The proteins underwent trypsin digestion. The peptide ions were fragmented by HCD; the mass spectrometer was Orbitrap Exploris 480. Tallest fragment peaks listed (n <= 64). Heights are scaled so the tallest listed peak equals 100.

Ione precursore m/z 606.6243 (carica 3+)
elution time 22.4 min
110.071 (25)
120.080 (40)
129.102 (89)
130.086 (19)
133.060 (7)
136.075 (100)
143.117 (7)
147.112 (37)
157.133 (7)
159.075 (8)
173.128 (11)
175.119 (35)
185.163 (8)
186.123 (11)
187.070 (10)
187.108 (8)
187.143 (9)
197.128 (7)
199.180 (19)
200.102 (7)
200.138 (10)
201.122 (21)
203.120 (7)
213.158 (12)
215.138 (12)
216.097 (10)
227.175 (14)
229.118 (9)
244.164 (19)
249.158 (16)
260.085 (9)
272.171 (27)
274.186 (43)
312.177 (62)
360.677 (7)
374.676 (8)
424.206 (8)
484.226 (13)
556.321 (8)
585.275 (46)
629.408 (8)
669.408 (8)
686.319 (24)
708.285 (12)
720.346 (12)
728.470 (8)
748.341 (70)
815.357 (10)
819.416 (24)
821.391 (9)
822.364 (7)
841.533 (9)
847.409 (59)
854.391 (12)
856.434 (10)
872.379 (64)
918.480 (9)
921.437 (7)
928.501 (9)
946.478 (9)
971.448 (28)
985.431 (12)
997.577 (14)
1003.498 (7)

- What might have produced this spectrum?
  ERAPMYVVGETTGDHR (prob. 99%)

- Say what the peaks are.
  imm(H) = 110.071; imm(Y) = 136.075; internal TG = 159.075; y(1) = 175.119; internal GE = 187.070; y(2) = 312.177; b(6)²⁺ = 374.676; b(7)²⁺ = 424.206; y(4) = 484.226; b(5) = 585.275; y(6) = 686.319; a(6) = 720.346; b(6) = 748.341; y(7) = 815.357; a(7) = 819.416; b(15)²⁺ = 822.364; b(7) = 847.409; y(8) = 872.379; a(8) = 918.480; b(8) = 946.478; y(9) = 971.448; b(9) = 1003.498

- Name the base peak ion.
  m/z 136.075 is identified as imm(Y), representing the immonium ion of tyrosine.

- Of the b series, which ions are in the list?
  b5, b6, b7, b8, b9 and b15.

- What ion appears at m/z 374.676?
  m/z 374.676: b(6)²⁺, the first 6 residues (ERAPMY), charge 2+.

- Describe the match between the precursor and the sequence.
  The deviation from the calculated m/z of 606.6248 is -0.9 ppm.